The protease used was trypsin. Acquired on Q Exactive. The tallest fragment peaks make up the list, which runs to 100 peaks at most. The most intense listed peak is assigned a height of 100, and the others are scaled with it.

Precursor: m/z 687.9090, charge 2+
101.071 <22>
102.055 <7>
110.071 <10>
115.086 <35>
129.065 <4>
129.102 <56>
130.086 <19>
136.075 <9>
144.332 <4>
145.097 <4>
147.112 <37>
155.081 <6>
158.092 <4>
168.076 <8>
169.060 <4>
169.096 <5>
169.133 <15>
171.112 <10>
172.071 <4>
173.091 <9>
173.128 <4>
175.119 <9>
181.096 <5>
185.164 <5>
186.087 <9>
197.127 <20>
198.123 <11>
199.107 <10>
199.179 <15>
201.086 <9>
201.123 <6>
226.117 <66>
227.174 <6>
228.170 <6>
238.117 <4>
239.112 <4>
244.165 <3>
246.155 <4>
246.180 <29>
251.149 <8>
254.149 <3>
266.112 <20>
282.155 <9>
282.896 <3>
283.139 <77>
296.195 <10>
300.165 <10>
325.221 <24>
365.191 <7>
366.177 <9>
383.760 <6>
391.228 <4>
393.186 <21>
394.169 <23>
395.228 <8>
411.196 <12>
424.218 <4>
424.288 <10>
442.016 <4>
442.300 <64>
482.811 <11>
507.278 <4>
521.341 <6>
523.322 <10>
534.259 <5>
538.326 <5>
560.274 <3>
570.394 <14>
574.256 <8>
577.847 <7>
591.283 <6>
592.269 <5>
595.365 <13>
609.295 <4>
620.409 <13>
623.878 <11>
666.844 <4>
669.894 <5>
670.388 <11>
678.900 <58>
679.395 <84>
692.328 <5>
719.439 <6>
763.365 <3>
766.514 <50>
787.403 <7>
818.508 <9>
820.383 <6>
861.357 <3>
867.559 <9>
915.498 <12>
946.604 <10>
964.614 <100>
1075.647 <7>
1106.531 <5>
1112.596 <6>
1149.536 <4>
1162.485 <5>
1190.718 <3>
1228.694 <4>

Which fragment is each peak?
- y9, 964.614
- prec-NH3²⁺, 679.395
- b3, 283.139
- int PQ, 226.117
- y4, 442.300
- prec-H2O²⁺, 678.900
- y1-H2O, 129.102
- y7, 766.514
- y1, 147.112
- y2, 246.180
- int PVK, 325.221
- b4-NH3, 394.169
- a1, 101.071
- b4-H2O, 393.186
- b3-NH3, 266.112
- int PV, 197.127
- y1-NH3, 130.086
- int PV-CO, 169.133
- y5, 570.394
- y11²⁺, 595.365
- int PVKPVV, 620.409
- b9-H2O, 915.498
- b4, 411.196
- y9²⁺, 482.811
- y12²⁺, 623.878
- int PQ-CO, 198.123
- int PT-CO, 171.112
- int PTPVK, 523.322
- y4-H2O, 424.288
- int PVV, 296.195
- int PT, 199.107
- y9-H2O, 946.604
- y8, 867.559
- b2, 186.087
- b2-H2O, 168.076
- int PTPV, 395.228
- y10-NH3, 1075.647
- b8-H2O, 787.403
- b6-H2O, 591.283
- y2-H2O, 228.170
- int GP, 155.081
- y7²⁺, 383.760
- int PVKPV, 521.341
- b11-NH3, 1112.596
- y10-NH3²⁺, 538.326
- int PT-H2O, 181.096
- b6-NH3, 592.269
- b2-NH3, 169.060
- a2, 158.092
- b6, 609.295
- b12, 1228.694
- int PQPT, 424.218

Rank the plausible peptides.
QGPQPTPVKPVVK, probability 99%

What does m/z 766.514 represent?
Identity of m/z 766.514: y7 - the last 7 residues (PVKPVVK), charge 1+.

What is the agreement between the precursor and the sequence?
From the calculated m/z, 687.9088, an error of +0.3 ppm follows.